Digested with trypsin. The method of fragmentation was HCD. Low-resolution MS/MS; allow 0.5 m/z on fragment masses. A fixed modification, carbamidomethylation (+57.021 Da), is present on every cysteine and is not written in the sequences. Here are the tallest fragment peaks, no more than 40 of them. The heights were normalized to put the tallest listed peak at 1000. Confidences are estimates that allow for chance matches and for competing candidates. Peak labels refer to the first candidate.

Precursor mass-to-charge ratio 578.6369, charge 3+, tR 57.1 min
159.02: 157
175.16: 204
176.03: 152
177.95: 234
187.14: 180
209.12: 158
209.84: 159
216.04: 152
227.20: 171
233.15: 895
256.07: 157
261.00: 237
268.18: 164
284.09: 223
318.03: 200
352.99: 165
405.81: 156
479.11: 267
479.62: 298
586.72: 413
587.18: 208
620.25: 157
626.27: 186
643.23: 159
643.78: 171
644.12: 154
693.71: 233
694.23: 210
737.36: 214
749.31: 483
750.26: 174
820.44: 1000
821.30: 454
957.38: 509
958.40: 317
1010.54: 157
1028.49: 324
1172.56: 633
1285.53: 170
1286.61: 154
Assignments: y1 (175.16); a2 (233.15); b2 (261.00); y8++ (479.62); y11++ (586.72); y5 (620.25); y12++ (643.78); y13++ (693.71); y14++ (737.36); y6 (749.31); y6 isotope (750.26); y7 (820.44); y7 isotope (821.30); y8 (957.38); y8 isotope (958.40); y9 (1028.49); y11 (1172.56); y12 (1285.53); y12 isotope (1286.61)
Candidates:
  LFSTLGSAHAEQLGFR | 0.99
Mods: none; Calculated monoisotopic mass: 1732.8897 Da; Precursor mass error: -0.5 ppm; Explained intensity: 65%; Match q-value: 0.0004; Observed mass: 1732.889 Da